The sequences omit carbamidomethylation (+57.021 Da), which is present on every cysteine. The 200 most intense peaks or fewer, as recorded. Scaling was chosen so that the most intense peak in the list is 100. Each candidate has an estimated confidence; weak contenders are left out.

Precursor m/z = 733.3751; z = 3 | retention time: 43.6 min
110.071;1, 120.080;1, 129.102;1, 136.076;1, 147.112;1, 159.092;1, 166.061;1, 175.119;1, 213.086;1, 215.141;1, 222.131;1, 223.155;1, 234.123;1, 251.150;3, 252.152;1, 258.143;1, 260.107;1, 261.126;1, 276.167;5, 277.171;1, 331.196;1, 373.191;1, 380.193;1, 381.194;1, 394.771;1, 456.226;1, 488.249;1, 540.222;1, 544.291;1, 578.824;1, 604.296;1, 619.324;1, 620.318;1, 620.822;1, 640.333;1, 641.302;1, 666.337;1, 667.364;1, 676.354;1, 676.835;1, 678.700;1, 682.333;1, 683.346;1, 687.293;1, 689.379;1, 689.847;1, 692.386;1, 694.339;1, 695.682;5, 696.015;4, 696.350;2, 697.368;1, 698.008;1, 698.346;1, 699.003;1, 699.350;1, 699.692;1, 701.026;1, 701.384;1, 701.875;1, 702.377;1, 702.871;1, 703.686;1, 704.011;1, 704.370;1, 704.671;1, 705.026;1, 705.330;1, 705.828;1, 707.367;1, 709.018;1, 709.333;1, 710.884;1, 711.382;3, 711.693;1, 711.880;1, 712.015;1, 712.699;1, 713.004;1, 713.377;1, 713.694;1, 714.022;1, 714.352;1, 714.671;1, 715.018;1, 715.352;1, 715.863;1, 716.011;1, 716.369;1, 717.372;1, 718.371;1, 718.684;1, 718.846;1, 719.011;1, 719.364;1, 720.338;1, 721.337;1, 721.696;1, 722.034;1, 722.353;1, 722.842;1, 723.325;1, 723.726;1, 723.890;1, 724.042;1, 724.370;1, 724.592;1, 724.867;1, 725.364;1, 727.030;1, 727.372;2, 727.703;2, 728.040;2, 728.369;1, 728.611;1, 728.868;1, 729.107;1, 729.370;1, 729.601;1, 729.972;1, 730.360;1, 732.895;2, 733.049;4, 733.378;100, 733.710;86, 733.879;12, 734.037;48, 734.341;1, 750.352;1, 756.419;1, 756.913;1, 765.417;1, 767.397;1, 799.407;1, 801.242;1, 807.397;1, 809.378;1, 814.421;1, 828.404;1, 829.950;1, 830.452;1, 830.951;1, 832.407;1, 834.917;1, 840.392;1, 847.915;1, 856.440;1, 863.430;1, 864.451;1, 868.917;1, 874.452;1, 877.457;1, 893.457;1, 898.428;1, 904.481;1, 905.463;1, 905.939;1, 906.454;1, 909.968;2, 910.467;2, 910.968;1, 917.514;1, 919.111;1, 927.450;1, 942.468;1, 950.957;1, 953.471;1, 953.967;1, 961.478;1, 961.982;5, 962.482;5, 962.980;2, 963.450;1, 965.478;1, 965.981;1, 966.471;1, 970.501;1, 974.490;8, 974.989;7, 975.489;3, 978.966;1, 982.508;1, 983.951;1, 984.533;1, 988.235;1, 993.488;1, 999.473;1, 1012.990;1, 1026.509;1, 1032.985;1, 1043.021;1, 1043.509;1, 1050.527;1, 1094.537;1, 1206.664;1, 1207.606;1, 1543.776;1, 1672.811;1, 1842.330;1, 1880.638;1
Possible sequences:
#1 IHECFQQVLQALSRPDTR | very high
Mods: only the fixed ones
Formula: C94H152N30O29S
Intensity explained: 71%
Cleavages seen: 10 of 17
Observed mass: 2197.103 Da
Residues the ladder does not order: Q7-V8, L9-R14, P15-D16
Matched peaks: imm. H = 110.071, imm. F = 120.080, y1 = 175.119, internal PD = 213.086, a2 = 223.155, b2 = 251.150, b2 13C = 252.152, y2 = 276.167, y2 13C = 277.171, b3 = 380.193, b3 13C = 381.194, y4 = 488.249, b4 = 540.222, y10²⁺ = 578.824, b5 = 687.293, y12²⁺ = 692.386, y17³⁺ = 695.682, y17³⁺ 13C = 696.015, y17³⁺ 13C2 = 696.350, y6-H2O = 713.377, y6-NH3 = 714.352, y6-NH3 13C = 715.352, precursor-H2O³⁺ = 727.372, precursor-H2O³⁺ 13C = 727.703, precursor-H2O³⁺ 13C2 = 728.040, precursor-H2O³⁺ 13C3 = 728.369, precursor³⁺ = 733.378, precursor³⁺ 13C = 733.710, y13²⁺ = 756.419, y14²⁺ = 829.950, y14²⁺ 13C = 830.452, y14²⁺ 13C2 = 830.951, y15²⁺ = 909.968, y15²⁺ 13C = 910.467, y15²⁺ 13C2 = 910.968, b16-NH3²⁺ = 953.471, b16-NH3²⁺ 13C = 953.967, b16²⁺ = 961.982, b16²⁺ 13C = 962.482, b16²⁺ 13C2 = 962.980, y16-H2O²⁺ = 965.478, y16-NH3²⁺ = 965.981, y16²⁺ = 974.490, y16²⁺ 13C = 974.989, y16²⁺ 13C2 = 975.489, y17²⁺ = 1043.021

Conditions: Experimental condition: run type: standard. Precursors were fragmented using HCD. Sample: chemically synthesised peptides.